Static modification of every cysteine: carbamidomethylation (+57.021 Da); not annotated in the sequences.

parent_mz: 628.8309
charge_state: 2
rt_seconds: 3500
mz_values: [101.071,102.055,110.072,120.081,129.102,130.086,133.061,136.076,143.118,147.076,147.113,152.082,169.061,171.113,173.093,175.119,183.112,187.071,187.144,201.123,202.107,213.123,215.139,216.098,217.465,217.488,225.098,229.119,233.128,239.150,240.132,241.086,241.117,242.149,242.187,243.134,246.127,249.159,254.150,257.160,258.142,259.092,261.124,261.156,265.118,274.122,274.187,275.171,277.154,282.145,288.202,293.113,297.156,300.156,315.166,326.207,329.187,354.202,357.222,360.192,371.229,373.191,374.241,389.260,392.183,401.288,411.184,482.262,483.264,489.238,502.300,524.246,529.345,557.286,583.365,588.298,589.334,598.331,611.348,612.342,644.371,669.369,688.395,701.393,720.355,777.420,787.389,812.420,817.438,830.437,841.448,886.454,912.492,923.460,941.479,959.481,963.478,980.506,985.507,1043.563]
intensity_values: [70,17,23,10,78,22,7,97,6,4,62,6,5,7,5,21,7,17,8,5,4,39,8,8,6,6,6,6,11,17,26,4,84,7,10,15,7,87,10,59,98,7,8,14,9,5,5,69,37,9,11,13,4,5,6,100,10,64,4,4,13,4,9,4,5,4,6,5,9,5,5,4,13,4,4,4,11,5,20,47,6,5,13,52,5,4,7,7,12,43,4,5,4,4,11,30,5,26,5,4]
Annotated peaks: 101.071: imm(Q); 102.055: imm(E); 133.061: y1; 136.076: imm(Y); 249.159: a2; 261.156: y2; 277.154: b2; 374.241: y3; 502.300: y4; 589.334: y5; 688.395: y6; 817.438: y7; 963.478: y8-NH3; 980.506: y8
Ranking:
#1 YLYEVSQLKN (prob. 98%)
Chemical formula: C58H89N13O18 | Theoretical neutral mass: 1255.6449 Da | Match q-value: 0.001 | Protein: Cytosolic non-specific dipeptidase (Cndp2, Q9D1A2) | Taxon: Mus musculus | Precursor neutral mass: 1255.647 Da | Peptide ends: one end was not made by the enzyme | Stretches of unproven order: Y1-L2

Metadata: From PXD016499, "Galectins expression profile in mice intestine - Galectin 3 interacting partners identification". The analysed material came from Mus musculus. Experimental condition: strain: C57BL/6; material: jejunum enterocytes. The enzyme used for digestion was trypsin. Note that fragmentation was by HCD.